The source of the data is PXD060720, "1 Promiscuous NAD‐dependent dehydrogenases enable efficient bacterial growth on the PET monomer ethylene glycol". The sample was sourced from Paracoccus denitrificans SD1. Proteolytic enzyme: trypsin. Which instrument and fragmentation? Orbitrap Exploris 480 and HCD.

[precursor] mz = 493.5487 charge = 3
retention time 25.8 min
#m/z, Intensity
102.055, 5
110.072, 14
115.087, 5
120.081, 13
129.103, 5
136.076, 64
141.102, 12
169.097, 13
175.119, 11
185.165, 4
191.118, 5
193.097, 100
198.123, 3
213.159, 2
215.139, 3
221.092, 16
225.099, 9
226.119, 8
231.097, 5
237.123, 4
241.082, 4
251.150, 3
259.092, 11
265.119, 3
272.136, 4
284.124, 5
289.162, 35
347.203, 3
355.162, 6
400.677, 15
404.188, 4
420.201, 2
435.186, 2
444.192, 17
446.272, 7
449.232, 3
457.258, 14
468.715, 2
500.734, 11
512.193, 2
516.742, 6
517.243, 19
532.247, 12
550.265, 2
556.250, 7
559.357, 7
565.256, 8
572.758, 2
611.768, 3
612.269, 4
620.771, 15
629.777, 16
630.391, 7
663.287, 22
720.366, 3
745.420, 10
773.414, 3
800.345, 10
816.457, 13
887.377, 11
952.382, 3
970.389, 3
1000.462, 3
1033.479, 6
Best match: GYEELSHMQDNR
ID confidence: high, 99%
Mods: none | Monoisotopic mass: 1477.6256 Da | Error: -0.9 ppm | Intensity explained: 67% | Backbone bonds with an ion: 10 of 11 | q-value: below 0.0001 | Source protein: RNA polymerase sigma factor RpoD (rpoD, A1B9E4) | Precursor neutral mass: 1477.624 Da
Peak annotations: {"175.119": "y1+", "289.162": "y2+", "404.188": "y3+", "532.247": "y4+", "663.287": "y5+", "800.345": "y6+", "400.677": "y6++", "887.377": "y7+", "444.192": "y7++", "1000.462": "y8+", "500.734": "y8++", "565.256": "y9++", "629.777": "y10++", "221.092": "b2+", "272.136": "y2-NH3+", "435.186": "y7-H2O++", "556.250": "y9-H2O++", "620.771": "y10-H2O++", "193.097": "a2+", "225.099": "SH internal", "231.097": "EE-CO internal", "241.082": "EE-H2O internal", "259.092": "EE internal", "512.193": "HMQD internal", "102.055": "imm. E", "110.072": "imm. H", "136.076": "imm. Y"}